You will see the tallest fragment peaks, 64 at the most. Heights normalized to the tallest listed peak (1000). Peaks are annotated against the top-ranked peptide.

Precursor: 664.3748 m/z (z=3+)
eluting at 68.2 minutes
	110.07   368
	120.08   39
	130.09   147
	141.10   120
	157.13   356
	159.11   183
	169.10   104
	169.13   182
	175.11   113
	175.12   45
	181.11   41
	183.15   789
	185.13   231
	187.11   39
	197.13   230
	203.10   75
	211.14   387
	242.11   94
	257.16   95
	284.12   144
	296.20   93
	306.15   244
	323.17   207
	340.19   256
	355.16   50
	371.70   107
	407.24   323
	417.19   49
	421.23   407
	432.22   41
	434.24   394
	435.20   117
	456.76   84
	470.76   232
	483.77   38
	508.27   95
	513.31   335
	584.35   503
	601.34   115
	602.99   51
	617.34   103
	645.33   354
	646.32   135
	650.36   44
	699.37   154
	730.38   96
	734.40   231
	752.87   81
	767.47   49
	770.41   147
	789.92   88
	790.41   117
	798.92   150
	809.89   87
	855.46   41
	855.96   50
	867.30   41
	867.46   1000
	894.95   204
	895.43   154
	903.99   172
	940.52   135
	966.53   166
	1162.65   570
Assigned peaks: 175.12 is y1, 513.31 is y5, 257.16 is y5(2+), 584.35 is y6, 699.37 is y7, 770.41 is y8, 867.46 is y9, 434.24 is y9(2+), 966.53 is y10, 483.77 is y10(2+), 1162.65 is y12, 650.36 is y13(2+), 734.40 is y15(2+), 798.92 is y16(2+), 855.46 is y17(2+), 903.99 is y18(2+), 602.99 is y18(3+), 185.13 is b2, 789.92 is y16-H2O(2+), 790.41 is y16-NH3(2+), 157.13 is a2, 141.10 is internal-AP-CO, 169.10 is internal-AP, 169.13 is internal-PV-CO, 183.15 is internal-PI-CO, 197.13 is internal-PV, 211.14 is internal-PI, 284.12 is internal-PAD, 296.20 is internal-PVV, 306.15 is internal-PAH, 340.19 is internal-PIQ[+0.9840], 355.16 is internal-PADA, 435.20 is internal-Q[+0.9840]PAH, 508.27 is internal-PIQ[+0.9840]PA, 601.34 is internal-PAHPVV, 645.33 is internal-PIQ[+0.9840]PAH, 110.07 is Imm-H, 855.96 is y17(2+) isotope
Peptide call: LAPIQ[+0.9840]PAHPVVPADAPGALR [99%]
Calculated monoisotopic mass: 1990.1000 Da
Mass error: +1.3 ppm
Intensity explained: 73%
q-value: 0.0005
Order taken from the database: L1-A2, P6-A7, P9-V10, P16-L19

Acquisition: FLAG immunoprecipitation from cell lysates; reduction with TCEP, alkylation with iodoacetamide, trypsin digestion 16 h at 37 °C, C18 cleanup; LC-MS/MS on Orbitrap, Proteome Discoverer results. Sample conditions: organism: Mycobacterium smegmatis; material: cell lysate immunoprecipitate; treatment: anti-FLAG pull-down; time: 12 h growth. The protein sample was treated with trypsin for digestion. Instrument used: orbitrap. Fragmentation used: HCD.